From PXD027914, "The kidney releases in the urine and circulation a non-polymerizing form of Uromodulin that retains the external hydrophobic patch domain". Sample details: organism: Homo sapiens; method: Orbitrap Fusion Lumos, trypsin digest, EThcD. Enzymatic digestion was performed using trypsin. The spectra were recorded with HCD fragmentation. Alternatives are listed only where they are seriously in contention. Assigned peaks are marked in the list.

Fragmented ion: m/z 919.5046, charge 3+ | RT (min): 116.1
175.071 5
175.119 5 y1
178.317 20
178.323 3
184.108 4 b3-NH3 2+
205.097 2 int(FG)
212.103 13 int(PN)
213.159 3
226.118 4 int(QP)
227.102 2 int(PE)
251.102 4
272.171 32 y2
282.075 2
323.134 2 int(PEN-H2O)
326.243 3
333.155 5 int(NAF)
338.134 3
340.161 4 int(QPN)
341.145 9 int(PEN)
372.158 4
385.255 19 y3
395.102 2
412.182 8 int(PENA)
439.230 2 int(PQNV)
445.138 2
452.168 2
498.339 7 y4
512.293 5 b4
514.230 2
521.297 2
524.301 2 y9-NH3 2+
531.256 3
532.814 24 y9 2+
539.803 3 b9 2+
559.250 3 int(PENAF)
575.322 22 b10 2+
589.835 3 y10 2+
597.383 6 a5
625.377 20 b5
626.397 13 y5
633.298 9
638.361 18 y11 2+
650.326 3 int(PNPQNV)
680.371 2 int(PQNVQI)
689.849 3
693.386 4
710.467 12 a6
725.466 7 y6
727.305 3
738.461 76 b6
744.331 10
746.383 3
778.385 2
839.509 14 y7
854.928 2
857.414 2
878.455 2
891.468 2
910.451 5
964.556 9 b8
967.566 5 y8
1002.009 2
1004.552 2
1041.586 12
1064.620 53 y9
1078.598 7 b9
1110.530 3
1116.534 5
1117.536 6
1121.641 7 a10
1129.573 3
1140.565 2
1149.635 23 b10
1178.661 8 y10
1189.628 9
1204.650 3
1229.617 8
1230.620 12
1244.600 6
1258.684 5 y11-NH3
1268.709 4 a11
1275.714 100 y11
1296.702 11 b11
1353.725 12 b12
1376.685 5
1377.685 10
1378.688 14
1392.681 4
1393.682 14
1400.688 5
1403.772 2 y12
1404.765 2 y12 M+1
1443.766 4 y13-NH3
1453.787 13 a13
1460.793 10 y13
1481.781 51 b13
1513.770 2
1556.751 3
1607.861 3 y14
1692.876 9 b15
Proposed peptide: RNLQILPENAFGQPNPQNVQIIPR - 0.99
Modified residues: none; Elemental formula: C122H198N38O35; Calculated monoisotopic mass: 2755.4882 Da; Precursor mass error: +1.4 ppm; Matched intensity: 75%; Bond coverage: 19 of 23; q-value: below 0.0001; Neutral mass: 2755.492 Da; Stretches of unproven order: R1-Q4, P7-E8